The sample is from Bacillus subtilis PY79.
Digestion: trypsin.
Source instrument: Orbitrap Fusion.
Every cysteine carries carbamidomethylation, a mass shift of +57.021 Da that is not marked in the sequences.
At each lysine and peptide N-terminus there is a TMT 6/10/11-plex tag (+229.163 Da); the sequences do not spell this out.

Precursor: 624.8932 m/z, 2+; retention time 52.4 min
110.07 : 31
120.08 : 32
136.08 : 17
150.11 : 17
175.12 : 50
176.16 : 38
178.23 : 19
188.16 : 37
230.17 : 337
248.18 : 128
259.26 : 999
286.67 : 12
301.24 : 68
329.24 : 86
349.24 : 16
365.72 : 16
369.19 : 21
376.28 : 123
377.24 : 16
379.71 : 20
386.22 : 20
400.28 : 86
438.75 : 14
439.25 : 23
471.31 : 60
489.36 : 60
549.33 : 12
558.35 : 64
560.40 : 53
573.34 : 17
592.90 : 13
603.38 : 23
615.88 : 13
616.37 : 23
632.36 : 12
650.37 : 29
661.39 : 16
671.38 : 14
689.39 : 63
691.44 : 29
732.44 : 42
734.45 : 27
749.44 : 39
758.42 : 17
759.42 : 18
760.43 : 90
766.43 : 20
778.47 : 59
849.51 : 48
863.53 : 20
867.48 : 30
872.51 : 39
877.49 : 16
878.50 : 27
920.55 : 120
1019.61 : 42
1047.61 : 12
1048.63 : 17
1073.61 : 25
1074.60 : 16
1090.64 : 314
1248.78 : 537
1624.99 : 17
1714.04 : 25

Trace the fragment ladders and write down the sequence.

Since the precursor at m/z 624.8932 has charge 2+, its neutral mass is 1247.772 Da.

Start at 19.018 (water plus a proton) and follow the y series from the C-terminus:
y1 376.28: +357.26 = K(+229.16)
y2 489.36: +113.08 = L/I
y3 560.40: +71.04 = A
y4 691.44: +131.04 = M
y5 778.47: +87.03 = S
y6 849.51: +71.04 = A
y7 920.55: +71.04 = A
Delta (MH+ - last y): 328.23 = V with the terminal +229.16

b series (read from the N-terminus; start 1.007, a proton):
b1 329.24: +328.23 = V with the terminal +229.16
b2 400.28: +71.04 = A
b3 471.31: +71.03 = A
b4 558.35: +87.04 = S
b5 689.39: +131.04 = M
b6 760.43: +71.04 = A
End of the b ladder to MH+ - H2O: 470.34 = possibly K(+229.16) + L/I

Spectrum assigned to VAASMALK (calc. 1247.768 Da). The ladders do not distinguish L from I.

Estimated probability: 99%
Fragment matches: {"prec": 1248.78, "tag ion": 230.17, "y1": 376.28, "y7": 920.55, "b6": 760.43, "b1": 329.24, "b2": 400.28, "a1": 301.24, "b4": 558.35, "b5": 689.39, "b3": 471.31, "y2": 489.36, "y5": 778.47, "y3": 560.40, "y6": 849.51, "a6": 732.44, "y4": 691.44, "a5": 661.39, "b5-H2O": 671.38}